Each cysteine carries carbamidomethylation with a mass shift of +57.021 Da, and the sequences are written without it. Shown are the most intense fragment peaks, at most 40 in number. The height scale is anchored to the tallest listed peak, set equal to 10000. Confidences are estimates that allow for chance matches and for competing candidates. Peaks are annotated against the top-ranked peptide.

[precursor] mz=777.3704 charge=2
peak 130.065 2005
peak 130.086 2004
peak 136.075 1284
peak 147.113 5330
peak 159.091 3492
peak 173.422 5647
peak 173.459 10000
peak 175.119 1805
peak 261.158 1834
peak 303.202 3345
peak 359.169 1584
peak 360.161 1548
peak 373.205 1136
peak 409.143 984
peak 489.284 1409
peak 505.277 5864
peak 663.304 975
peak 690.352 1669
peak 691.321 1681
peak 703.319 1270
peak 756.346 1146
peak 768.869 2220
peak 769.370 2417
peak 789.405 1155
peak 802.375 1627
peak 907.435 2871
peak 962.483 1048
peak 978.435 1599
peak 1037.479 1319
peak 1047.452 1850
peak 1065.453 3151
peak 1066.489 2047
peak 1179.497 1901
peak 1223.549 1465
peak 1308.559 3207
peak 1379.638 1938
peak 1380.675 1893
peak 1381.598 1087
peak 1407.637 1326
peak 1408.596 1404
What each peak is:
y(1)-NH3: 130.09
y(1): 147.11
immonium W: 159.09
y(3): 303.20
y(4): 489.28
b(6): 691.32
p-NH3++: 768.87
p-NH3++ isotope: 769.37
b(9): 978.44
b(10)-H2O: 1047.45
b(10): 1065.45
b(12): 1308.56
y(13)-H2O: 1379.64
b(13): 1407.64
Match: RGSFNESEASWGVK
Chance of being right: 0.90
Mods: none
Calculated mass: 1552.7270 Da
Bond coverage: 6 of 13
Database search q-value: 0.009
Protein's organism: Fusobacterium nucleatum
Order not fixed by the main ion series: R1-E6, S7-A9

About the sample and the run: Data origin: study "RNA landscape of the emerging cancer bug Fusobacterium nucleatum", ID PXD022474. Sample species: Fusobacterium nucleatum subsp. nucleatum ATCC 23726. Sample details: strain: ATCC 23726. Peptides were produced with trypsin as the protease. MS/MS on Orbitrap Fusion, fragmentation by HCD.